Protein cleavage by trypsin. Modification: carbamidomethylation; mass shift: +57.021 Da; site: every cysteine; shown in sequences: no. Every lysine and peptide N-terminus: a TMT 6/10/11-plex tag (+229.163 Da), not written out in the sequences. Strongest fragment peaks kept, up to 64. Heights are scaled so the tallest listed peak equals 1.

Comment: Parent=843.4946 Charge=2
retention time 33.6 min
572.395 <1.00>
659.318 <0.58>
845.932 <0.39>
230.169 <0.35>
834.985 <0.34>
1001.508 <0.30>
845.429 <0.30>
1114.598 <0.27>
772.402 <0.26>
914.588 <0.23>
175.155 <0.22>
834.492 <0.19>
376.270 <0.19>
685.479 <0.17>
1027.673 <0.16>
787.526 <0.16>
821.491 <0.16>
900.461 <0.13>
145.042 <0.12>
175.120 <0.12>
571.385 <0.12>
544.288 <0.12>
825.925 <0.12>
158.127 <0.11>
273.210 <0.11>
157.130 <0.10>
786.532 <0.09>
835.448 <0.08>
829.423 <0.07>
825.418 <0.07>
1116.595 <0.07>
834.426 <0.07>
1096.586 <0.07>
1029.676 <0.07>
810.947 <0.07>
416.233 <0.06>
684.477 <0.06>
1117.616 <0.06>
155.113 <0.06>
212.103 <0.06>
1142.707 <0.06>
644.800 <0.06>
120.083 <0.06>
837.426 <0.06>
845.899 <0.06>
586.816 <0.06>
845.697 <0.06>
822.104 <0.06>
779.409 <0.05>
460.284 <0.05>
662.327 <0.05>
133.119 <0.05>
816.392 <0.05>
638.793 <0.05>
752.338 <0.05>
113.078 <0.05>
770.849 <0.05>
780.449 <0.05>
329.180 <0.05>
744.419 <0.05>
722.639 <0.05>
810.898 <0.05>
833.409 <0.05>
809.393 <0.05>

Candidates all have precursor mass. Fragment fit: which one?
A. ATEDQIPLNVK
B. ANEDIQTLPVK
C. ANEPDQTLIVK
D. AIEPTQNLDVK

B

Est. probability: 0.99
Fragment matches: intact tag (230.169), a1+ (273.210), y1+ (376.270), b3+ (544.288), y3+ (572.395), b4+ (659.318), y4+ (685.479), b5+ (772.402), y5+ (786.532), p-H2O++ (834.492), p-NH3++ (834.985), b6+ (900.461), y6+ (914.588), b7+ (1001.508), y7+ (1027.673), b8-H2O+ (1096.586), b8+ (1114.598), y8+ (1142.707)